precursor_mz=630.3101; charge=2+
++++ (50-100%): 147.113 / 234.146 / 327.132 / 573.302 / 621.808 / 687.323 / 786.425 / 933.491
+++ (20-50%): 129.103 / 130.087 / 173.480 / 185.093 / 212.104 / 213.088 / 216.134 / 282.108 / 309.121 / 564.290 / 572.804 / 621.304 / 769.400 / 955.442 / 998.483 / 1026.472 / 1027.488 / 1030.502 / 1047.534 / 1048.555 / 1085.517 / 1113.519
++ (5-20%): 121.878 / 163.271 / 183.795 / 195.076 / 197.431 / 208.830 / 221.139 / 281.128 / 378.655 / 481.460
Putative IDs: {"[Formyl]-SPNFGRPGNASK": "50%", "S[Formyl]PNFGRPGNASK": "35%"}
Too few site-determining ions to place the modification firmly.
Organism: Mytilus edulis
What each peak is under the best match:
  786.425 y8
  573.302 y6
  687.323 b6
  621.808 precursor-NH3^2
  327.132 b3
  234.146 y2
  147.113 y1
  933.491 y9
  129.103 y1-H2O
  1047.534 y10
  1026.472 b10
  1113.519 b11
  212.104 PN internal
  998.483 a10
  1085.517 a11
  572.804 y11^2
  185.093 a2
  130.087 y1-NH3
  309.121 b3-H2O
  216.134 y2-H2O
  769.400 y8-NH3
  564.290 y11-NH3^2
  621.304 precursor-H2O^2
  955.442 b9
  1030.502 y10-NH3
  213.088 b2
  195.076 b2-H2O

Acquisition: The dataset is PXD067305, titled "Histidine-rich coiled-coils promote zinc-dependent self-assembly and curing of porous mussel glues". The sample analysed here came from Mytilus edulis. Cleavage enzyme: trypsin. Analysis was carried out on Orbitrap Fusion.